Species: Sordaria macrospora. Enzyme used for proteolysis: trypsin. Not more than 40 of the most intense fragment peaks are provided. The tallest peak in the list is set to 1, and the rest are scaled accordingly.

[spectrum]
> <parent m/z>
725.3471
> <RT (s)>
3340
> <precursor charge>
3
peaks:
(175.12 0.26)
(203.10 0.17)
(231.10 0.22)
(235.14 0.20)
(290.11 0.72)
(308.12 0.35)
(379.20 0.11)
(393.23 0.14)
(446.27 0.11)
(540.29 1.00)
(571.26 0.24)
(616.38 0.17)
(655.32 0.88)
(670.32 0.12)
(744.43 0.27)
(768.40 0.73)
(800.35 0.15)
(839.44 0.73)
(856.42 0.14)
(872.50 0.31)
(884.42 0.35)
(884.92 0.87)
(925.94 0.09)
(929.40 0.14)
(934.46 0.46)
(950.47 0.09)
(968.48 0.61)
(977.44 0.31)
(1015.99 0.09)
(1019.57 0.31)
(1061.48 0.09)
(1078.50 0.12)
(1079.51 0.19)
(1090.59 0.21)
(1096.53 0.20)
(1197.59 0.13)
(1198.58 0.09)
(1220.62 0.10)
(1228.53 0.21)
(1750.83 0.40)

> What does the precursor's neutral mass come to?
The expression (m/z − 1.00728) × 3 evaluates to 2173.019 Da.

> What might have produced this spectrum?
* GSYVGNRQDTQEAIDFFAR (high, 99%)

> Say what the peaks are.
[(540.29, "y4"), (655.32, "y5"), (768.40, "y6"), (839.44, "y7"), (290.11, "b3-H2O"), (968.48, "y8"), (1750.83, "y15-NH3"), (884.42, "y15++"), (308.12, "b3"), (977.44, "b9"), (175.12, "y1"), (1096.53, "y9"), (1079.51, "y9-NH3"), (393.23, "y3"), (1197.59, "y10"), (1078.50, "b10"), (950.47, "y8-H2O")]

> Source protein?
alcohol dehydrogenase (SMACR_02442, A0A8S8ZTK0), residues 298 to 316.

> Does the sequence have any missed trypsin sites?
1 left uncut: after R7.